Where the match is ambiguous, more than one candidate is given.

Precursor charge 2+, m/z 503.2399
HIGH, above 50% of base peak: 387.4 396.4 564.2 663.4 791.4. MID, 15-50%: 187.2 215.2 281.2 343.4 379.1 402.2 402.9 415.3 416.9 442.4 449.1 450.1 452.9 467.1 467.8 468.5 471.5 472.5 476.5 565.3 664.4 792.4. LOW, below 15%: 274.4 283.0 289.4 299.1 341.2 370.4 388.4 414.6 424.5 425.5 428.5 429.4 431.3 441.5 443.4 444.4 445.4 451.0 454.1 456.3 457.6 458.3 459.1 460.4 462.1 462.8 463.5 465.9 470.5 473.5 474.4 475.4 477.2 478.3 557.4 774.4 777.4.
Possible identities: {"TLQVDC[Carbamidomethyl]NR": 0.99}
PTMs: carbamidomethylation on C6 | Elemental formula: C39H68N14O15S | Error: -5.6 ppm | Share of listed intensity explained: 45% | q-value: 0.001 | Organism: Pseudomonas putida | Neutral mass: 1004.465 Da
Identified fragments:
187.2	a2
215.2	b2
289.4	y2
343.4	b3
396.4	y6++
431.3	y3-H2O
442.4	b4
449.1	y3
452.9	y7++
557.4	b5
564.2	y4
565.3	y4 isotope
663.4	y5
664.4	y5 isotope
774.4	y6-NH3
791.4	y6
792.4	y6 isotope

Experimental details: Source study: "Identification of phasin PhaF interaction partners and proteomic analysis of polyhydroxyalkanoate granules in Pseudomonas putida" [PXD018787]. Sample species: Pseudomonas putida KT2440. Sample conditions: strain: KT2440; material: PHA granules; medium: M63 nitrogen-limited minimal medium with 15 mM sodium octanoate; time: 24 hours; extract: sucrose gradient granule isolation. Proteins were cut into peptides with trypsin. MS instrument: LTQ Orbitrap Velos | fragmentation: CID. Fragment masses are of low resolution, good to about 0.5 m/z.